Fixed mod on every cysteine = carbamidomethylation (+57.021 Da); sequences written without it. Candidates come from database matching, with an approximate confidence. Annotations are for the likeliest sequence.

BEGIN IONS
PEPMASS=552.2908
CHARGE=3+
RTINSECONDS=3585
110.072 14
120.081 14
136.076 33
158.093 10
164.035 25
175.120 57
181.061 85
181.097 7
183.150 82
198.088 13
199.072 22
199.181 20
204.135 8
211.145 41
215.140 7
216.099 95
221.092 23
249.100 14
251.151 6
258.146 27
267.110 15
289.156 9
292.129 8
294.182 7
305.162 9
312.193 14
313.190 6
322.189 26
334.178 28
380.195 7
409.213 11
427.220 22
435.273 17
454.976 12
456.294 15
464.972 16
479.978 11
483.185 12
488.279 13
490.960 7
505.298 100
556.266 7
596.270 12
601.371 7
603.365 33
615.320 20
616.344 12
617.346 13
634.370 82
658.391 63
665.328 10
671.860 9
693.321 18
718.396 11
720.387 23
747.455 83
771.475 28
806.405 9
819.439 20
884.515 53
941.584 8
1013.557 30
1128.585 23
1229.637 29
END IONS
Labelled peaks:
m/z 175.120: y1 +R
m/z 322.189: y2 +F
m/z 435.273: y3 +L
m/z 634.370: y5 +QA
m/z 747.455: y6 +L
m/z 884.515: y7 +H
m/z 1013.557: y8 +E
m/z 1128.585: y9 +D
m/z 1229.637: y10 +T
m/z 615.320: y10 2+
m/z 671.860: y11 2+ +L
m/z 720.387: y12 2+ +P
m/z 216.099: b2 +SQ
m/z 158.093: y1-NH3
m/z 305.162: y2-NH3
m/z 617.346: y5-NH3
m/z 198.088: b2-H2O
m/z 199.072: b2-NH3
m/z 409.213: b4-NH3
m/z 183.150: internal PL-CO
m/z 211.145: internal PL
m/z 215.140: internal LT
m/z 249.100: internal EH-H2O
m/z 251.151: internal HL
m/z 267.110: internal EH
m/z 294.182: internal PLT-H2O
m/z 312.193: internal PLT
m/z 313.190: internal LQA
m/z 380.195: internal EHL
m/z 427.220: internal PLTD
m/z 483.185: internal TDEH
m/z 556.266: internal PLTDE
m/z 693.321: internal PLTDEH
m/z 110.072: imm(H)
m/z 120.081: imm(F)
Candidates:
#1 SQPLTDEHLQALFR | 99%
Modifications: none
Formula: C73H115N21O23
Theoretical neutral mass: 1653.8475 Da
Precursor error: +1.9 ppm
Explained intensity: 58%
From protein: EPM2A-interacting protein 1 (EPM2AIP1, Q7L775)
Species: Homo sapiens
Precursor neutral mass: 1653.851 Da
Residues whose order the peaks leave open: S1-Q2, Q10-A11

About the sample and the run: Sample origin: Homo sapiens. MS/MS fragmentation: HCD.